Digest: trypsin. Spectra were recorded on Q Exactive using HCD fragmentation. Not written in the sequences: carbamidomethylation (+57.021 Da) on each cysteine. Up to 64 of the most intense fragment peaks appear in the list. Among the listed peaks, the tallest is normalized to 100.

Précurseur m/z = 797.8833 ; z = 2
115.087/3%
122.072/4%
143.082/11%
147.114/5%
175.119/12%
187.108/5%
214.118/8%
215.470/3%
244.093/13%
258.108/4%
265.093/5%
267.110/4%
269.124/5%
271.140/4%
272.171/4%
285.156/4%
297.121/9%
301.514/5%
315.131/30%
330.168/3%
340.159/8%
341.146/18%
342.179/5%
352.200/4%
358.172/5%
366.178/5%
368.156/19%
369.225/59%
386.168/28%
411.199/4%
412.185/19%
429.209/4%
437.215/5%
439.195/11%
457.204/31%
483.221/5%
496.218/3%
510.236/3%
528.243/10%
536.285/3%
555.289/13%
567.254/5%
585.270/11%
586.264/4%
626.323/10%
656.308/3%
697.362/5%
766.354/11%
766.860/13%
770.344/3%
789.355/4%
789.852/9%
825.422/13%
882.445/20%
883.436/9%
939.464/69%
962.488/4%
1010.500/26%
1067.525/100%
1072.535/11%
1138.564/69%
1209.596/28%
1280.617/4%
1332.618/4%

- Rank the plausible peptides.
  AAGDAAAGAGGGAAAGEPPR
Assignment confidence: almost certain
Not ruled out: none

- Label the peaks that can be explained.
  * 115.087 = a2+
* 143.082 = b2+
* 175.119 = y1+
* 214.118 = internal AAA
* 244.093 = internal AGD
* 258.108 = internal DAA
* 271.140 = internal AAAG
* 272.171 = y2+
* 297.121 = b4-H2O+
* 315.131 = b4+
* 352.200 = y3-NH3+
* 358.172 = a5+
* 368.156 = b5-H2O+
* 369.225 = y3+
* 386.168 = b5+
* 429.209 = a6+
* 439.195 = b6-H2O+
* 457.204 = b6+
* 510.236 = b7-H2O+
* 528.243 = b7+
* 555.289 = y5+
* 567.254 = b8-H2O+
* 626.323 = y6+
* 697.362 = y7+
* 770.344 = b11+
* 825.422 = y9+
* 882.445 = y10+
* 939.464 = y11+
* 1010.500 = y12+
* 1067.525 = y13+
* 1138.564 = y14+
* 1209.596 = y15+

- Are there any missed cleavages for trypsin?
  There are none.